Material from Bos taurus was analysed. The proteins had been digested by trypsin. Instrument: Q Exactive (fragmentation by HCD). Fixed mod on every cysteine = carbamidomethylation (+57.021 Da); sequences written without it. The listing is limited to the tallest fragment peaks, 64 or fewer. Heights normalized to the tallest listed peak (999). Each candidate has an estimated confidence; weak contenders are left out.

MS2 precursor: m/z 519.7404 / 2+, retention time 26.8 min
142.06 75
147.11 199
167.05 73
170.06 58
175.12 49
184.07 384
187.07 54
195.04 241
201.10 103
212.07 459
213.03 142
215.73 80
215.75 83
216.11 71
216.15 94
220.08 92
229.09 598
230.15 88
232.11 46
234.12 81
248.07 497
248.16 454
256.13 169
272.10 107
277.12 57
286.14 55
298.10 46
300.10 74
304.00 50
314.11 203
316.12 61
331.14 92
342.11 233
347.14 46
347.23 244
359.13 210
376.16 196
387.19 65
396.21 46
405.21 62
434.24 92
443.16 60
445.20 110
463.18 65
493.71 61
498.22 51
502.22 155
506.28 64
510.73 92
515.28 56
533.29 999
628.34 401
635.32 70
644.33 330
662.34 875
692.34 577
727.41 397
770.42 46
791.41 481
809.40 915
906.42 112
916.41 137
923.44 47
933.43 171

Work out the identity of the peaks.
175.12 y1, 220.08 a2, 248.07 b2, 347.14 b3, 396.21 y7^2, 506.28 y4, 510.73 precursor-H2O^2, 628.34 y6-CH4SO, 635.32 y5, 692.34 y6, 727.41 y7-CH4SO, 791.41 y7, 933.43 y8-H2O

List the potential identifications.
SCVGEM[Oxidation]LAR (almost certain, 99%)